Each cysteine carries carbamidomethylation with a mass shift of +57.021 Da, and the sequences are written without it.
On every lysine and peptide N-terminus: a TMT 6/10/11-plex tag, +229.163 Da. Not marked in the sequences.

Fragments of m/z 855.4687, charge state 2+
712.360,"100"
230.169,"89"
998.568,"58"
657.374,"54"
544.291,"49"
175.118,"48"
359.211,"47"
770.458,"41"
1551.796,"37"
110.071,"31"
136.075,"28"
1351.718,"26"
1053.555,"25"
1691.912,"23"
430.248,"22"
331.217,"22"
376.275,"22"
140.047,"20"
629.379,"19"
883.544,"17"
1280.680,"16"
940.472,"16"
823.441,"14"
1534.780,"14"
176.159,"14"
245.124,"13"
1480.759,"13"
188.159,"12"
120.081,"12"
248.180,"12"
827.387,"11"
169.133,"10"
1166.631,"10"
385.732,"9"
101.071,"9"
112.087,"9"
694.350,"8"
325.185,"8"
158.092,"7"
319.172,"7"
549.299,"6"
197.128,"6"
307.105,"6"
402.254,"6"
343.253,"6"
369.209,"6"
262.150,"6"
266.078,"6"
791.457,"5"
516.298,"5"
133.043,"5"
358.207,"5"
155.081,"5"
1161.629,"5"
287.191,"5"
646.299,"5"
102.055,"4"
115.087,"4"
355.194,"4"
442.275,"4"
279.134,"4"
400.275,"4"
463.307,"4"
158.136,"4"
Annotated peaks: 175.12 [y1 +R], 262.15 [y2 +S], 549.30 [y5 +SSL], 712.36 [y6 +Y], 827.39 [y7 +D], 940.47 [y8 +I], 1053.56 [y9 +I], 1166.63 [y10 +I], 1280.68 [y11 +N], 1351.72 [y12 +A], 359.21 [b1 +E], 430.25 [b2 +A], 544.29 [b3 +N], 657.37 [b4 +I], 770.46 [b5 +I], 883.54 [b6 +I], 998.57 [b7 +D], 1161.63 [b8 +Y], 158.09 [y1-17], 245.12 [y2-17], 358.21 [y3-17], 694.35 [y6-18], 331.22 [a1], 402.25 [a2], 516.30 [a3], 629.38 [a4], 102.06 [imm(E)], 112.09 [imm(R-17)], 136.08 [imm(Y)], 230.17 [intact tag]
Leading candidate: EANIIIDYSSLSR (prob. 99%)
Modifications: only the fixed ones
Calculated mass: 1708.9199 Da
Error: +1.7 ppm
Organism: Nematostella vectensis
Observed mass: 1708.923 Da

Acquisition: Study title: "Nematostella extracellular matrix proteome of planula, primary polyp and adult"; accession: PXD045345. Derived from Nematostella vectensis. Experimental condition: material: decellularized mesoglea (extracellular matrix). Peptides were generated by digestion with trypsin. Instrument for these spectra: Q Exactive.